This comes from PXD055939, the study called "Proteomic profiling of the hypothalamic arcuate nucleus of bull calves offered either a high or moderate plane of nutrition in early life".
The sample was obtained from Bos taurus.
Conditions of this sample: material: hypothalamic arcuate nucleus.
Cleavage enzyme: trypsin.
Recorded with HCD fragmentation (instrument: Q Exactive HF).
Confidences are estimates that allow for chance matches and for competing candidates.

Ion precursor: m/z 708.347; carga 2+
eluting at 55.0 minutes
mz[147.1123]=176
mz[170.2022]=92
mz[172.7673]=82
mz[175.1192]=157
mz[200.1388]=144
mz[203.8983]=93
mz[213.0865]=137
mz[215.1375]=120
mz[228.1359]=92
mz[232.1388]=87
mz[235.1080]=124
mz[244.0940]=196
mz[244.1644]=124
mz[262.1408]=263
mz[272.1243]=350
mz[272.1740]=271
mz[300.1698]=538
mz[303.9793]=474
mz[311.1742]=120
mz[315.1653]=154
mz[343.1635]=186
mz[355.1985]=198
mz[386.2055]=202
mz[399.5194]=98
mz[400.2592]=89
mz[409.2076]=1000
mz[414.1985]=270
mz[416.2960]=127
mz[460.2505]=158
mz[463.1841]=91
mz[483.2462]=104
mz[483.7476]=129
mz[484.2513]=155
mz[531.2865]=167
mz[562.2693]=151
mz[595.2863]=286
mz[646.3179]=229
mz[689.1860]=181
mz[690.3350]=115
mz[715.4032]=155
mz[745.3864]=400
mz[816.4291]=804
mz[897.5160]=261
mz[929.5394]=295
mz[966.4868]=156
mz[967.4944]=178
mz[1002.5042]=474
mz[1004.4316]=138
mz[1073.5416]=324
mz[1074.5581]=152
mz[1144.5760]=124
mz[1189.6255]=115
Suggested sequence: GDVAAWAVDAGQQK [99%]
Formula: C61H94N18O21 | Theoretical neutral mass: 1414.6841 Da | Matched intensity: 37% | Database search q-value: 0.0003
Peak labels:
  816.4291 y8
  1002.5042 y9
  745.3864 y7
  272.1243 b3
  1073.5416 y10
  414.1985 b5
  646.3179 y6
  386.2055 y3-NH3
  244.0940 internal DAG
  343.1635 b4
  147.1123 y1
  531.2865 y5
  460.2505 y4
  315.1653 a4
  1144.5760 y11